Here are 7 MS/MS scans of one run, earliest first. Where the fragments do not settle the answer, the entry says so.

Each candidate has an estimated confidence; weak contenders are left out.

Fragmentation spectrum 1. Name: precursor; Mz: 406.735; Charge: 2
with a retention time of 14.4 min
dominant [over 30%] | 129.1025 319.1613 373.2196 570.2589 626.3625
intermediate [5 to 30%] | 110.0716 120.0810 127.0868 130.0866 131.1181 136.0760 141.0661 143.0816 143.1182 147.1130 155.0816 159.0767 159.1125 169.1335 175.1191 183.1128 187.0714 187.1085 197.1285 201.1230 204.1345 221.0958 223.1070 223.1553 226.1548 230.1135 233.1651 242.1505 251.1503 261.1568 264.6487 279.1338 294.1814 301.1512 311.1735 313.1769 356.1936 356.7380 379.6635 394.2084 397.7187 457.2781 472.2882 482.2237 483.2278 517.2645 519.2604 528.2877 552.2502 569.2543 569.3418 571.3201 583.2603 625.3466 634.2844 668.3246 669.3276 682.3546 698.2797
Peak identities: none
Rank 1: unassigned

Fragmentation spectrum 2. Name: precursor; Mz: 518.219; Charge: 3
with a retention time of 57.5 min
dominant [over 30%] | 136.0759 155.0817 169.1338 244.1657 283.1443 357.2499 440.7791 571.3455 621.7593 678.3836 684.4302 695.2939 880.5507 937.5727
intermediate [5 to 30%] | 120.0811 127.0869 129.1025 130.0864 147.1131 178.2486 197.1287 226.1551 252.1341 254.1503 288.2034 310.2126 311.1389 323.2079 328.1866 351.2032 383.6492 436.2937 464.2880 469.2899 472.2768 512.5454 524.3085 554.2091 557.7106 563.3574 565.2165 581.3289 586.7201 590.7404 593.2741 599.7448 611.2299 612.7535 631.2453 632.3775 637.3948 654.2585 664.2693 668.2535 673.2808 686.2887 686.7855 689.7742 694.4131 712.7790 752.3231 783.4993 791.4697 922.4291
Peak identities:
120.0811 imm(F)
129.1025 y1-H2O
130.0864 y1-NH3
136.0759 imm(Y)
147.1131 y1
283.1443 a2
311.1389 b2
512.5454 precursor-NH3^3
565.2165 y11^2
612.7535 y12-H2O^2
621.7593 y12^2
686.2887 y13-H2O^2
686.7855 y13-NH3^2
695.2939 y13^2
Rank 1: YFLMGGSPTDNNAK with a calcium ion in place of two protons (+37.947 Da) (unlocalised), probability 0.40; or another sequence or form, probability 0.60

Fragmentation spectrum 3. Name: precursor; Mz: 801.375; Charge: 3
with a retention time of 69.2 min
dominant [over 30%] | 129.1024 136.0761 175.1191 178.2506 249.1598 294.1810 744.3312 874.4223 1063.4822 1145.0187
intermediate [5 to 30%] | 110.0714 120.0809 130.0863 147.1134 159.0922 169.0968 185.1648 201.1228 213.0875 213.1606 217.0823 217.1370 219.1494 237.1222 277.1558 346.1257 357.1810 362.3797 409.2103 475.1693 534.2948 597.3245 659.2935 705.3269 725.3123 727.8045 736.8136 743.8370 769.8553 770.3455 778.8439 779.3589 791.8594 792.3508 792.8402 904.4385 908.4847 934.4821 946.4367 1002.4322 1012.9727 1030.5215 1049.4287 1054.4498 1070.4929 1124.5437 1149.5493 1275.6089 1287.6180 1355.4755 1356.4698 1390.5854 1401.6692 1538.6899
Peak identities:
110.0714 imm(H)
120.0809 imm(F)
129.1024 y1-H2O
130.0863 y1-NH3
136.0761 imm(Y)
147.1134 y1
249.1598 a2
277.1558 b2
294.1810 y2
346.1257 int TDE
409.2103 y3
475.1693 int TDEE
769.8553 y12^2
908.4847 y7
946.4367 y15-H2O^2
1012.9727 y16^2
1063.4822 y17^2
1124.5437 y9
1145.0187 y18^2
1287.6180 y10
1401.6692 y11
1538.6899 y12
Rank 1: IYTDEELHNYSEEELKN[+0.9840]FK, probability 0.99
Molecular formula: C107H156N24O39; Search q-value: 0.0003

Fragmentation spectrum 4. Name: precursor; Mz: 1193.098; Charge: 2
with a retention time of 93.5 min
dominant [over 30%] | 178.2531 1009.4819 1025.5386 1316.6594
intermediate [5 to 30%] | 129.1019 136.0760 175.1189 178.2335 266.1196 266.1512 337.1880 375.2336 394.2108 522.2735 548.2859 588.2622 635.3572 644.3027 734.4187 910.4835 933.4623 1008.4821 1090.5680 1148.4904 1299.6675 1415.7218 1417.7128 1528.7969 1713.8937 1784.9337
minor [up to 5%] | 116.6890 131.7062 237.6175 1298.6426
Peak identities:
136.0760 imm(Y)
175.1189 y1
266.1512 int PPA
337.1880 int PPAA
375.2336 y3
394.2108 int PPAAG
1025.5386 y20^2
1090.5680 y10
1298.6426 y12-H2O
1316.6594 y12
1415.7218 y13
1528.7969 y14
1713.8937 y16
1784.9337 y17
Rank 1: N[+0.9840]GYPPAAGQLVPEGVSWQASVTR, probability 0.85; or another sequence or form, probability 0.15
Molecular formula: C106H161N29O34

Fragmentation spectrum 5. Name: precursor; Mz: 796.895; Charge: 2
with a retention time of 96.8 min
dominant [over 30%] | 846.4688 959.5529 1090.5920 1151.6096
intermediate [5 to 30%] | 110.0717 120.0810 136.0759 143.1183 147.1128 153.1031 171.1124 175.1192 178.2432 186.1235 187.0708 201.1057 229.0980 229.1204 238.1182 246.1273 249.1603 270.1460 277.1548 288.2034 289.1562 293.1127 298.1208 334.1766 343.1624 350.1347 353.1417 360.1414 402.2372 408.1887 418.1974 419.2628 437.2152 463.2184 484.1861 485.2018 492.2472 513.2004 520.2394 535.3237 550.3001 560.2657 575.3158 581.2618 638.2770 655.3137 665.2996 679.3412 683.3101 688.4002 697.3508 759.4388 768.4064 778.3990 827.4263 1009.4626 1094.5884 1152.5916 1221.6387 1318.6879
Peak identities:
175.1192 y1
187.0708 b2
288.2034 y2
360.1414 int PMM
484.1861 b5-H2O
575.3158 y5
688.4002 y6
759.4388 y7
846.4688 y8
959.5529 y9
1090.5920 y10
1221.6387 y11
1318.6879 y12
Rank 1: EGSPMMLSAISAELR at M+1, probability 0.99
Molecular formula: C66H114N18O23S2; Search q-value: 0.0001

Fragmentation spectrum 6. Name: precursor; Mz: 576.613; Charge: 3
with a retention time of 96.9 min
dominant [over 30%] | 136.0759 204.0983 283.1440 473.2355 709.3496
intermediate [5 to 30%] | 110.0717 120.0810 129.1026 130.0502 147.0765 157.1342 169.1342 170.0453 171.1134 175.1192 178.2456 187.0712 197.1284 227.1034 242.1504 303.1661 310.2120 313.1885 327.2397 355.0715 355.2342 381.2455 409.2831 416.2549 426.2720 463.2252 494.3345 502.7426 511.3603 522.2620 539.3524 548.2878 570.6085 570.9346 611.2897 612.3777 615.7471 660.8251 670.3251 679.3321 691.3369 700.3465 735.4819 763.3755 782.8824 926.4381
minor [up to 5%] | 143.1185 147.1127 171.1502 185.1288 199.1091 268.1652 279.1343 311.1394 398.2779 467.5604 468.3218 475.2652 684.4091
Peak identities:
120.0810 imm(F)
136.0759 imm(Y)
175.1192 y1
283.1440 a2
311.1394 b2
473.2355 y12^3
522.2620 y13^3
570.6085 precursor-H2O^3
570.9346 precursor-NH3^3
611.2897 y10^2
660.8251 y11^2
700.3465 y12-H2O^2
709.3496 y12^2
782.8824 y13^2
Rank 1: YFPVWNAQGELLPR and a calcium ion in place of two protons (+37.947 Da), position not fixed by the fragments, probability 0.30; or another sequence or form, probability 0.70

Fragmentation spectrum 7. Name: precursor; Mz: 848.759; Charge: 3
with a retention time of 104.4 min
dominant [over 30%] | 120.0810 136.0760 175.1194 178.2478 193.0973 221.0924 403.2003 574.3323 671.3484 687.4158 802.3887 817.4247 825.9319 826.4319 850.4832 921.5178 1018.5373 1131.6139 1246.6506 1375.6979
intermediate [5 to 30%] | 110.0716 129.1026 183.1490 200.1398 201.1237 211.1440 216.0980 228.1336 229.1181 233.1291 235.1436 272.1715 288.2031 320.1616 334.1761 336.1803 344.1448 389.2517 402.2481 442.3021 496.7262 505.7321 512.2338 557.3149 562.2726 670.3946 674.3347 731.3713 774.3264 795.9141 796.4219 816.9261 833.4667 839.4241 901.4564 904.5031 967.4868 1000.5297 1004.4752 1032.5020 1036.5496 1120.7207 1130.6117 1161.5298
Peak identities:
175.1194 y1
288.2031 y2
336.1803 y6^2
402.2481 y3
671.3484 y6
674.3347 b7
802.3887 y7
901.4564 y8
1000.5297 b10
1032.5020 y9
1161.5298 y10
Rank 1: TTDVTGVVNLPEGVEMVMPGDNIR at M+1, probability 0.90
Molecular formula: C107H179N29O38S2; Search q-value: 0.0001

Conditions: The sample material stems from Moorella thermoacetica ATCC 39073. Proteins extracted with 1% SDS and 8 M urea, sonicated, trypsin digested, C18 spin column cleanup; EASY-nano-LC 1200 coupled to Orbitrap Fusion Lumos, DDA, label-free. Sample details: strain: ATCC 39073. The protease used was trypsin. Which instrument and fragmentation? Orbitrap Fusion Lumos and HCD.